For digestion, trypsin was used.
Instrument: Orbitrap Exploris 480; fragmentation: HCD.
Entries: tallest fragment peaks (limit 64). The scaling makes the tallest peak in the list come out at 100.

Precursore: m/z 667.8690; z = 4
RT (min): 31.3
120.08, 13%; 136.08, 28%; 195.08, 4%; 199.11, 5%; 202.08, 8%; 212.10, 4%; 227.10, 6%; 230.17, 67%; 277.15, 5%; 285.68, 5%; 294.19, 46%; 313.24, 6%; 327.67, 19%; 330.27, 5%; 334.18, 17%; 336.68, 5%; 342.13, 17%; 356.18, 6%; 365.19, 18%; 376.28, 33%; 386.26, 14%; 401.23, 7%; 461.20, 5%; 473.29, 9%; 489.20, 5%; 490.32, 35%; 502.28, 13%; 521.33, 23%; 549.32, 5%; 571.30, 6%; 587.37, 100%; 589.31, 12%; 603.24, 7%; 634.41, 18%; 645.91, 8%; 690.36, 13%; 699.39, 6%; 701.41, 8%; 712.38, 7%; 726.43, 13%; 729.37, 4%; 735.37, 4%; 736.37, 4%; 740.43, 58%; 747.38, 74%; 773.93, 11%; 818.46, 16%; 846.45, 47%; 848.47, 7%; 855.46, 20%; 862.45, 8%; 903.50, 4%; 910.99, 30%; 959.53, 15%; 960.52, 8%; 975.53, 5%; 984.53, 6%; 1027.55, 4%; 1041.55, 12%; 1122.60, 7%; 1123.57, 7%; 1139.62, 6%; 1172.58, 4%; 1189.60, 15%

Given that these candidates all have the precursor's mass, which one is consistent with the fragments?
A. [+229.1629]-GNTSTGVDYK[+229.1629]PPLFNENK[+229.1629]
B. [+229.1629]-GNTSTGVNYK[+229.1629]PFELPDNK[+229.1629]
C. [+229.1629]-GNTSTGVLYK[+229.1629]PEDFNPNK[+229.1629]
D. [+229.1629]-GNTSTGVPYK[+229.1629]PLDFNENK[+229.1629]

The answer is C.

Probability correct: 99%
Explained peaks: 587.37 [y3]; 747.38 [b6]; 230.17 [intact tag]; 740.43 [b10++]; 846.45 [b7]; 294.19 [y3++]; 490.32 [y2]; 376.28 [y1]; 910.99 [b13++]; 136.08 [imm Y]; 521.33 [internal YK[+229.1629]]; 855.46 [y10++]; 634.41 [internal LYK[+229.1629]]; 342.13 [internal PED]; 818.46 [a7]; 959.53 [b8]; 1189.60 [y8]; 120.08 [imm F]; 502.28 [b3]; 690.36 [b5]; 589.31 [b4]; 1041.55 [b15++]; 773.93 [y9++]; 473.29 [y2-NH3]; 701.41 [y4]; 401.23 [b2]; 1122.60 [b9]; 603.24 [internal PEDFN]; 984.53 [b14++]; 227.10 [internal PE]; 571.30 [b4-H2O]; 699.39 [internal K[+229.1629]PED]; 285.68 [y3-NH3++]; 489.20 [internal PEDF]; 199.11 [internal PE-CO]; 903.50 [y11-NH3++]; 729.37 [b6-H2O]; 1172.58 [y8-NH3]; 212.10 [internal NP]